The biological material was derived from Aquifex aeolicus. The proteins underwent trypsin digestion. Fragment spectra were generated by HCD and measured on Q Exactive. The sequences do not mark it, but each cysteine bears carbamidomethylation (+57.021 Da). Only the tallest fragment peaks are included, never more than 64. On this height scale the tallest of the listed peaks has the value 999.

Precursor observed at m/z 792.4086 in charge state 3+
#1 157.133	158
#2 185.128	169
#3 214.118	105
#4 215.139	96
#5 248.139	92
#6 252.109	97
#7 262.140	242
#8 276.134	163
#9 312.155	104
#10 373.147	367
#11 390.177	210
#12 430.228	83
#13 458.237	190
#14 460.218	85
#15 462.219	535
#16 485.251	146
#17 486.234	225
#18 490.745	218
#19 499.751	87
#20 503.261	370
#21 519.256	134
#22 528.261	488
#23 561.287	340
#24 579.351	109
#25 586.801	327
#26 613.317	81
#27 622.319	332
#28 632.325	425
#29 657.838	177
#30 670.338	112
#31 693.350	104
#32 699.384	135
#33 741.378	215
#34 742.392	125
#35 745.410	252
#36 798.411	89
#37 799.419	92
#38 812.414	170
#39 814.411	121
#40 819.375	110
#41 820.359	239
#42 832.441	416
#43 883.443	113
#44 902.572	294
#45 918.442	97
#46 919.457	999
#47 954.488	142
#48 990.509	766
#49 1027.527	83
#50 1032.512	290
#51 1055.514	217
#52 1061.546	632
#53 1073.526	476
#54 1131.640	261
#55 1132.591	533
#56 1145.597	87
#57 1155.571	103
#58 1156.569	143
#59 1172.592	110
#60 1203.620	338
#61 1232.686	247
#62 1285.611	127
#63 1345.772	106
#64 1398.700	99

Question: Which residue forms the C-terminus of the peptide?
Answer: K (lysine).

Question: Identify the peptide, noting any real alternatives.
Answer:
- QFNLPVDTTGVAAAASSLAVAEDK - 99%

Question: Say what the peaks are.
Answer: 157.13 -> LA-CO internal, 185.13 -> LA internal, 214.12 -> AAA internal, 248.14 -> a2+, 262.14 -> y2+, 276.13 -> b2+, 312.16 -> PVD internal, 373.15 -> b3-NH3+, 390.18 -> b3+, 462.22 -> y4+, 485.25 -> b4-H2O+, 486.23 -> b4-NH3+, 503.26 -> b4+, 561.29 -> y5+, 632.33 -> y6+, 699.38 -> b6+, 745.41 -> y7+, 814.41 -> b7+, 832.44 -> y8+, 990.51 -> y10+, 1055.51 -> b10-H2O+, 1061.55 -> y11+, 1073.53 -> b10+, 1132.59 -> y12+, 1155.57 -> b11-NH3+, 1156.57 -> b11-NH3+ 13C, 1172.59 -> b11+, 1203.62 -> y13+
Probable second peptide in the scan: NHPEINNVLLTGGDPLILATFK/3 at m/z 792.77, with 252.11 -> b2+, 579.35 -> y5+, 819.38 -> b7+, 902.57 -> y8+, 918.44 -> b8+, 1131.64 -> y11+, 1232.69 -> y12+, 1345.77 -> y13+